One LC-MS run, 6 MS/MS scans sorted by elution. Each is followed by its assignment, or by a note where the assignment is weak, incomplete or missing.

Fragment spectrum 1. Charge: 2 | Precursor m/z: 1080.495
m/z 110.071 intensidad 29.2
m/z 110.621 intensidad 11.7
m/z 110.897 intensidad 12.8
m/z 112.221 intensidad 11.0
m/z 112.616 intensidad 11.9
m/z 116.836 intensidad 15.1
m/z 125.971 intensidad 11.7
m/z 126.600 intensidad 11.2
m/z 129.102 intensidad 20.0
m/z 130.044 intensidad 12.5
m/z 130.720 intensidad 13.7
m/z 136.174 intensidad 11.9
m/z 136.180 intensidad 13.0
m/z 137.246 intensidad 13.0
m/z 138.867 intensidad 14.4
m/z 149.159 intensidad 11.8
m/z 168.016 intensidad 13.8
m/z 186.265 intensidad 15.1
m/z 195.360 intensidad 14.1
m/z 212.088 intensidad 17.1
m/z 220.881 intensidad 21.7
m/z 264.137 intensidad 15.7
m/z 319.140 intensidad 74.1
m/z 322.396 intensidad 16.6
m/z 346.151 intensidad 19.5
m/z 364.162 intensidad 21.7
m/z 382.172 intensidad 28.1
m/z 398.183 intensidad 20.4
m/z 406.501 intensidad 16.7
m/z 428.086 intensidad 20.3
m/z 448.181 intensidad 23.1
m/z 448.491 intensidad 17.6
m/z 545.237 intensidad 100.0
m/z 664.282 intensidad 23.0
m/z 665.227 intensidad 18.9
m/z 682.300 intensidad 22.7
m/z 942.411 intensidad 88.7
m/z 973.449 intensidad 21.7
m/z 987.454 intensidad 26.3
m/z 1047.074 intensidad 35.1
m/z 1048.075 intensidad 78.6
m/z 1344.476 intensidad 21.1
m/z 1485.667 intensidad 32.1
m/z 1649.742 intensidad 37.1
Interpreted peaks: 319.140 (y2 +HY); 448.181 (y3 +E); 545.237 (y4 +P); 682.300 (y5 +H); 942.411 (y7 +PY); 1485.667 (y12); 664.282 (y5-H2O); 987.454 (b10-H2O); 346.151 (int. HPE-H2O); 364.162 (int. HPE); 398.183 (int. PYH); 110.071 (immonium H)
Rank 1: TNGPAAYSKDNVPYHPEHY
Chance of being right: 0.90
Mods: none
Monoisotopic mass: 2158.9708 Da
Bond coverage: 6 of 18
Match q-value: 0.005
Neutral mass: 2158.975 Da

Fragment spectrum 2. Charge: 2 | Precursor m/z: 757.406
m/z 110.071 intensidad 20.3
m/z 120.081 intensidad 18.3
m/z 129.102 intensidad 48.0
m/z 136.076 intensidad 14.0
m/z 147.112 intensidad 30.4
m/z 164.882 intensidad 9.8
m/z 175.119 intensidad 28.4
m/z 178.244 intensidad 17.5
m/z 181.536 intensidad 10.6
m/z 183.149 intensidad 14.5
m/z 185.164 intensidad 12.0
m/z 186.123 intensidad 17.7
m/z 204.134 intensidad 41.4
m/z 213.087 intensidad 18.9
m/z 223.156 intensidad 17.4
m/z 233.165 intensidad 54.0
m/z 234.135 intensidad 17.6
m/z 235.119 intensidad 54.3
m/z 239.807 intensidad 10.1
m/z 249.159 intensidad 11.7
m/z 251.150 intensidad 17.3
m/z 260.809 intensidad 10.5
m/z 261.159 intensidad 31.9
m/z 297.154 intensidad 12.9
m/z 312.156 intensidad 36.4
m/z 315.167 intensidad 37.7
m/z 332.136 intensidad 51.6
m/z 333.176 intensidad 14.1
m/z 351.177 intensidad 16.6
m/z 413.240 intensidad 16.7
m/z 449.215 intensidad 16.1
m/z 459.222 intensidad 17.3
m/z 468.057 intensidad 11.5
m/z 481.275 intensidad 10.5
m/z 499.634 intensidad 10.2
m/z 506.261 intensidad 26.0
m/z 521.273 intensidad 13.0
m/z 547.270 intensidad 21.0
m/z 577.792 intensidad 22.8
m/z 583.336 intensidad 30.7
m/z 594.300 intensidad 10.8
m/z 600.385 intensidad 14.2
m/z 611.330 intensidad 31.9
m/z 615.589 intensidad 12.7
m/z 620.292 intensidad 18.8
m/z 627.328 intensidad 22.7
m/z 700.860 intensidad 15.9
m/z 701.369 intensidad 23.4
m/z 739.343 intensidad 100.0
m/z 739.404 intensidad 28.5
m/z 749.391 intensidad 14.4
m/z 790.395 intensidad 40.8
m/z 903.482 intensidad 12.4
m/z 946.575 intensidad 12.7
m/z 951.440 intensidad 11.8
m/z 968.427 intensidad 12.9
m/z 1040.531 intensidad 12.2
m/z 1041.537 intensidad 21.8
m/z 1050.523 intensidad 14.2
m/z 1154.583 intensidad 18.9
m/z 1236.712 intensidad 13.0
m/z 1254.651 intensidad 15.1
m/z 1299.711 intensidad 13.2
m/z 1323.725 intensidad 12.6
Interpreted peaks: 147.112 (y1 +K); 204.134 (y2 +G); 333.176 (y3 +E); 547.270 (y5 +AE(+14.02)); 790.395 (y7 +KD); 903.482 (y8 +I); 1040.531 (y9 +H); 1154.583 (y10 +N); 577.792 (y10 2+); 627.328 (y11 2+ +V); 700.860 (y12 2+ +F); 261.159 (b2 +LF); 611.330 (b5 +VNH); 129.102 (y1-H2O); 186.123 (y2-H2O); 315.167 (y3-H2O); 594.300 (b5-NH3); 233.165 (a2); 583.336 (a5); 351.177 (int. VNH); 110.071 (immonium H); 120.081 (immonium F)
Rank 1: LFVNHIKDAE(+14.02)EGK
Chance of being right: 0.85
Mods: methylation on E10
Monoisotopic mass: 1512.7936 Da
Bond coverage: 10 of 12
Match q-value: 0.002
Neutral mass: 1512.797 Da

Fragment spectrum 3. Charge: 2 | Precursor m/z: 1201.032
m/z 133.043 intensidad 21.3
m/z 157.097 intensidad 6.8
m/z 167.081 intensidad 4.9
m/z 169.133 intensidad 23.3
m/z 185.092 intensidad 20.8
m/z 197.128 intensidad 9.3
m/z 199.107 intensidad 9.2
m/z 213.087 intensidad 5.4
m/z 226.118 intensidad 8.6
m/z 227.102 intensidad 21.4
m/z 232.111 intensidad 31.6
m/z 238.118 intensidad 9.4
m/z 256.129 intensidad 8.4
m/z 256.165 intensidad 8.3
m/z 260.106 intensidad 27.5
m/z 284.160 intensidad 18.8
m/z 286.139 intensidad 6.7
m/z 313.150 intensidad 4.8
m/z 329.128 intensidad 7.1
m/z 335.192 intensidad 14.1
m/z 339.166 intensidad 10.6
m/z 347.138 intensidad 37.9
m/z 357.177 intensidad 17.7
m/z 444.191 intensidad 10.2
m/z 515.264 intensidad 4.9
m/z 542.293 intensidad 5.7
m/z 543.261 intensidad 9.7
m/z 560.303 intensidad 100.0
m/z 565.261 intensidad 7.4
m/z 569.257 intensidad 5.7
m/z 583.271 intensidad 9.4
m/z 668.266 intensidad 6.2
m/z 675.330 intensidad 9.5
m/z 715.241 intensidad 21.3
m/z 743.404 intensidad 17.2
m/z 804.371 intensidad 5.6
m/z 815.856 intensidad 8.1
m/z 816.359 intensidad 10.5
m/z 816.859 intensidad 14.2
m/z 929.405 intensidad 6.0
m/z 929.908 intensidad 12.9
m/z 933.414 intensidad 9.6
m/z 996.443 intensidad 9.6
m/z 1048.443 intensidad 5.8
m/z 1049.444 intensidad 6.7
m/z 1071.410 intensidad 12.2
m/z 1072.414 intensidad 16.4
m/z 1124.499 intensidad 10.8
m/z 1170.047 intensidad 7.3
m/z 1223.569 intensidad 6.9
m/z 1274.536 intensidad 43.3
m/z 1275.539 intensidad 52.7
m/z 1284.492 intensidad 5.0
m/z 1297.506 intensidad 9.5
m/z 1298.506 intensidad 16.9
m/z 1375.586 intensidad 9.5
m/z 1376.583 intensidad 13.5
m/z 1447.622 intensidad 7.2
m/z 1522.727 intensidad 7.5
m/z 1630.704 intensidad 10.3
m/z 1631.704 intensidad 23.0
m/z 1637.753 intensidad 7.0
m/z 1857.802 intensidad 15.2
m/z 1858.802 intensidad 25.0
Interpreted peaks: 335.192 (y3 +STK); 560.303 (y5 +PQ); 675.330 (y6 +D); 804.371 (y7 +E); 933.414 (y8 +E); 1048.443 (y9 +D); 1274.536 (y11 +PE); 1375.586 (y12 +T); 1858.802 (y17); 929.908 (y17 2+); 260.106 (b2 +C(+57.02)V); 347.138 (b3 +S); 444.191 (b4 +P); 543.261 (b5 +V); 542.293 (y5-H2O); 329.128 (b3-H2O); 133.043 (a1); 232.111 (a2); 515.264 (a5); 157.097 (int. SP-CO); 167.081 (int. SP-H2O); 169.133 (int. PV-CO); 185.092 (int. SP); 197.128 (int. PV); 199.107 (int. TP); 213.087 (int. PD); 226.118 (int. PQ); 227.102 (int. PE); 284.160 (int. VSP); 313.150 (int. PQS); 357.177 (int. SATP); 715.241 (int. PEDEED); 1049.444 (y9 isotope); 1275.539 (y11 isotope); 1376.583 (y12 isotope)
Rank 1: C(+57.02)VSPVPDLSATPEDEEDPQSTK
Chance of being right: 0.75
Neutral mass: 2400.049 Da

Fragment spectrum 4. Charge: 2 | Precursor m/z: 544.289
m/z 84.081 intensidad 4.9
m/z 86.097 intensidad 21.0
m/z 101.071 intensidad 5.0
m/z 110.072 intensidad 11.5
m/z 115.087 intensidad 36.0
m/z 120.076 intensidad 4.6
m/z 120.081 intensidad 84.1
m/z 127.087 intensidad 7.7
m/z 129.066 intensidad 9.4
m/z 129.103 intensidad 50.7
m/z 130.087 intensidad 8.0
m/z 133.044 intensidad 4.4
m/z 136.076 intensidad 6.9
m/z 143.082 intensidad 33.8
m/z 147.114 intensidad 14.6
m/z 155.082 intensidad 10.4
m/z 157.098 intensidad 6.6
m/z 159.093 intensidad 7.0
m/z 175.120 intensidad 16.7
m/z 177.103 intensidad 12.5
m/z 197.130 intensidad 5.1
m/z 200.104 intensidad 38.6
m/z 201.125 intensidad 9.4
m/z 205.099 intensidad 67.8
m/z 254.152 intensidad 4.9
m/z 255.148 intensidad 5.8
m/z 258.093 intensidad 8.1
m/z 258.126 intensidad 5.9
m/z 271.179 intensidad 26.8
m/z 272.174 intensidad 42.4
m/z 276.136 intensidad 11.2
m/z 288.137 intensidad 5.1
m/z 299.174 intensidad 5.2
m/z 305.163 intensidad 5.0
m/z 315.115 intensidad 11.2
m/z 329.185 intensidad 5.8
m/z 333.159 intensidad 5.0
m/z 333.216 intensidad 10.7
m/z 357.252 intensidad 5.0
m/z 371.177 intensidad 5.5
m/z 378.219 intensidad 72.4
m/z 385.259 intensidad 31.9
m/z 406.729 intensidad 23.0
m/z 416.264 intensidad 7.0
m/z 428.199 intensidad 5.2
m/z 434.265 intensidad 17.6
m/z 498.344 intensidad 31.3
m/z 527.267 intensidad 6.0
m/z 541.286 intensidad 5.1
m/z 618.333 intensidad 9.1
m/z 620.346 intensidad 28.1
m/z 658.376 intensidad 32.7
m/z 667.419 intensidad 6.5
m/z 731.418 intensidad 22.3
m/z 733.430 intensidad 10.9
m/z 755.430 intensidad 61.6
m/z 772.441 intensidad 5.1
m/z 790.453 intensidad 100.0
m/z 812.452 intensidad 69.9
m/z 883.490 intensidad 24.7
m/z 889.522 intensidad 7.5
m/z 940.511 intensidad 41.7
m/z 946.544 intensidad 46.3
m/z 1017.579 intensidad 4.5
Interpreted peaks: 175.120 (y1 +R); 272.174 (y2 +P); 385.259 (y3 +L); 498.344 (y4 +I); 658.376 (y5 +C(+57.02)); 755.430 (y6 +P); 378.219 (y6 2+); 812.452 (y7 +G); 406.729 (y7 2+); 883.490 (y8 +A); 940.511 (y9 +G); 205.099 (b2 +FG); 276.136 (b3 +A); 333.159 (b4 +G); 255.148 (y2-NH3); 258.126 (b3-H2O); 177.103 (a2); 305.163 (a4); 101.071 (int. GA-CO); 127.087 (int. GP-CO); 129.066 (int. GA); 155.082 (int. GP); 258.093 (int. PC(+57.02)); 315.115 (int. GPC(+57.02)); 371.177 (int. PC(+57.02)I); 428.199 (int. GPC(+57.02)I); 86.097 (immonium L/I); 120.081 (immonium F); 133.044 (immonium C(cam))
Rank 1: FGAGPC(+57.02)ILPR
Chance of being right: 0.99
Mods: carbamidomethylation on C6
Monoisotopic mass: 1086.5644 Da
Bond coverage: 9 of 9
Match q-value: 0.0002
Neutral mass: 1086.563 Da

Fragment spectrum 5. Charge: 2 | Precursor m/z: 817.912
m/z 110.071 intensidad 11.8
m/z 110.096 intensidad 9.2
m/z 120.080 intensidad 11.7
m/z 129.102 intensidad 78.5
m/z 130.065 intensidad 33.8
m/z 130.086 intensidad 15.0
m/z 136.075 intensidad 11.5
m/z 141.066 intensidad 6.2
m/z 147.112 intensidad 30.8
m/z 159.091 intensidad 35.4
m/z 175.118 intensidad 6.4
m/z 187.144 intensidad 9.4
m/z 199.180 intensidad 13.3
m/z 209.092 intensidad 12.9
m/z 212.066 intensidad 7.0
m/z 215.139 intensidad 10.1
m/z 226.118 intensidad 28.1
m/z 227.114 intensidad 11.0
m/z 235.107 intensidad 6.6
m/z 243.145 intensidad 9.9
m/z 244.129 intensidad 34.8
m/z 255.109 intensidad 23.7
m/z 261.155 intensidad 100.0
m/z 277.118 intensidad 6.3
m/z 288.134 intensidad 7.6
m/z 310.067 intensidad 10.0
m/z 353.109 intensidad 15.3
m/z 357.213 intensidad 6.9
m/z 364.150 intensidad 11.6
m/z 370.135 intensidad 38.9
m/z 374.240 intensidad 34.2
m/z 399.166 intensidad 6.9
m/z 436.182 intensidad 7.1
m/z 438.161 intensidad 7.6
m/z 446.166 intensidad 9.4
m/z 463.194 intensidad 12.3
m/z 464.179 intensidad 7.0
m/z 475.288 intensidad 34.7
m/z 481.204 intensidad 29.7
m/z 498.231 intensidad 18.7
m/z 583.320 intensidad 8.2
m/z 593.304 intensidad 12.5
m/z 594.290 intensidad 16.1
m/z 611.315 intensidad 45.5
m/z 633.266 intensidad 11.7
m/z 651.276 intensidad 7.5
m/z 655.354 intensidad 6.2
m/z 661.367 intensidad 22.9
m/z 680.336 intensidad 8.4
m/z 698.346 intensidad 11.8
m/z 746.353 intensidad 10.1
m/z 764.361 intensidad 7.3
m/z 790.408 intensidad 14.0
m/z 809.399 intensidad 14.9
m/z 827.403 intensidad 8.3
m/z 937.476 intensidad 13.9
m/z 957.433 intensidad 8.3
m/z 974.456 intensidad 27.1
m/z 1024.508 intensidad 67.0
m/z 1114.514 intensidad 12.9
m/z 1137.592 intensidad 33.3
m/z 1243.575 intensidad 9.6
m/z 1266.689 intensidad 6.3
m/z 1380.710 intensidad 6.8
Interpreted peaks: 147.112 (y1 +K); 261.155 (y2 +N); 374.240 (y3 +I); 475.288 (y4 +T); 661.367 (y5 +W); 790.408 (y6 +E); 937.476 (y7 +F); 1024.508 (y8 +S); 1137.592 (y9 +I); 1380.710 (y11 +DK); 141.066 (b1 +(+26.02)-N); 255.109 (b2 +N); 370.135 (b3 +D); 498.231 (b4 +K); 611.315 (b5 +I); 698.346 (b6 +S); 974.456 (b8 +FE); 129.102 (y1-H2O); 130.086 (y1-NH3); 243.145 (y2-H2O); 244.129 (y2-NH3); 357.213 (y3-NH3); 353.109 (b3-NH3); 481.204 (b4-NH3); 593.304 (b5-H2O); 594.290 (b5-NH3); 680.336 (b6-H2O); 827.403 (b7-H2O); 957.433 (b8-NH3); 1243.575 (b10-H2O); 227.114 (a2); 583.320 (a5); 809.399 (precursor-NH3 2+); 187.144 (int. TI-CO); 215.139 (int. TI); 235.107 (int. SF); 277.118 (int. FE); 288.134 (int. WT); 364.150 (int. SFE); 463.194 (int. FEW); 120.080 (immonium F); 159.091 (immonium W)
Rank 1: (+26.02)-NNDKISFEWTINK
Chance of being right: 0.90
Mods: an acetaldehyde adduct on the N-terminus
Monoisotopic mass: 1633.8100 Da
Bond coverage: 12 of 12
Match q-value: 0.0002
Neutral mass: 1633.809 Da

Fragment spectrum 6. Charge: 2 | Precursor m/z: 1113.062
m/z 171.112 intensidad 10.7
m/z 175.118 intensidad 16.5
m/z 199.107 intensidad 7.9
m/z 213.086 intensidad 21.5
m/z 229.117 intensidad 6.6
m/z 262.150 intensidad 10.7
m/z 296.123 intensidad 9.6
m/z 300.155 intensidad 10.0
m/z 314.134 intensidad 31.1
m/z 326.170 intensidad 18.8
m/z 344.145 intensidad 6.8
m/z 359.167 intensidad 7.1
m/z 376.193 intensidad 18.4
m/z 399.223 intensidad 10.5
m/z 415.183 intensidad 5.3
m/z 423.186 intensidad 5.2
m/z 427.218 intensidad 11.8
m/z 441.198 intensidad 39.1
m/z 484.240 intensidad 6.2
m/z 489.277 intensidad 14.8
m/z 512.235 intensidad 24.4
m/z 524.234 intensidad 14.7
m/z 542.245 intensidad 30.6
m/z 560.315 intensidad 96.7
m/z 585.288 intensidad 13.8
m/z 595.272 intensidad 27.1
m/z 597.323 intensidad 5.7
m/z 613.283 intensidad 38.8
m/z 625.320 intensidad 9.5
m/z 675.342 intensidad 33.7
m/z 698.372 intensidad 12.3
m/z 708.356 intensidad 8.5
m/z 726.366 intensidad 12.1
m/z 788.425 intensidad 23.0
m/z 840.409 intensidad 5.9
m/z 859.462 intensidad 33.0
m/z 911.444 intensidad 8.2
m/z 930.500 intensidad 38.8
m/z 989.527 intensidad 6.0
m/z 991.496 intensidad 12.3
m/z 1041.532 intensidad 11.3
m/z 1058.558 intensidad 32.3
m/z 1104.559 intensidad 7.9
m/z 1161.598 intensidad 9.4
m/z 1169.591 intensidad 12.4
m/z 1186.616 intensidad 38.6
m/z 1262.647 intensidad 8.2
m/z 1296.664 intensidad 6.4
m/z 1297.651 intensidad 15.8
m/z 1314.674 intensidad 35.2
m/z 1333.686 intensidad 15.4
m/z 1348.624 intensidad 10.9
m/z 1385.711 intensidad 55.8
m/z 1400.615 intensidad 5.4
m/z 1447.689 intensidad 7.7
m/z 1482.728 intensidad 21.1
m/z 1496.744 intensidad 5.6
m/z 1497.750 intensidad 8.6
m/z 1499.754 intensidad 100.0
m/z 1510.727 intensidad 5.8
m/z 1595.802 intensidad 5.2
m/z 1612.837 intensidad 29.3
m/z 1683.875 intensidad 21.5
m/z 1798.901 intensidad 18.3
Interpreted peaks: 175.118 (y1 +R); 262.150 (y2 +S); 376.193 (y3 +N); 489.277 (y4 +L); 560.315 (y5 +A); 675.342 (y6 +D); 788.425 (y7 +L); 859.462 (y8 +A); 930.500 (y9 +A); 1058.558 (y10 +Q); 1186.616 (y11 +Q); 1314.674 (y12 +Q); 1385.711 (y13 +A); 1499.754 (y14 +N); 1612.837 (y15 +I); 1683.875 (y16 +A); 1798.901 (y17 +D); 199.107 (b2 +TP); 314.134 (b3 +D); 427.218 (b4 +L); 542.245 (b5 +D); 613.283 (b6 +A); 726.366 (b7 +I); 840.409 (b8 +N); 911.444 (b9 +A); 359.167 (y3-NH3); 1041.532 (y10-NH3); 1169.591 (y11-NH3); 1296.664 (y12-H2O); 1297.651 (y12-NH3); 1482.728 (y14-NH3); 1595.802 (y15-NH3); 296.123 (b3-H2O); 524.234 (b5-H2O); 595.272 (b6-H2O); 708.356 (b7-H2O); 171.112 (a2); 399.223 (a4); 585.288 (a6); 698.372 (a7); 213.086 (int. PD); 229.117 (int. DL); 300.155 (int. LDA); 326.170 (int. PDL); 344.145 (int. DLD); 415.183 (int. DLDA); 441.198 (int. PDLD); 512.235 (int. PDLDA); 625.320 (int. PDLDAI)
Rank 1: TPDLDAINAQQQAALDALNSR
Chance of being right: 0.75
Neutral mass: 2224.109 Da

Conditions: The sample is from Prevotella intermedia ATCC 25611 = DSM 20706. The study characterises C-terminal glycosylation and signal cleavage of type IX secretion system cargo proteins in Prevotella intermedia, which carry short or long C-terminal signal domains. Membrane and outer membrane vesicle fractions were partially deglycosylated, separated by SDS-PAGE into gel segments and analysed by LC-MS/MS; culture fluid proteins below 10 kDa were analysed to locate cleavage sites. The sample: strain: ATCC 25611; medium: brain-heart infusion and tryptic soy broth with hemin, vitamin K and cysteine; time: 24 h growth. Protein digestion was performed with trypsin. MS used: Orbitrap Fusion Lumos.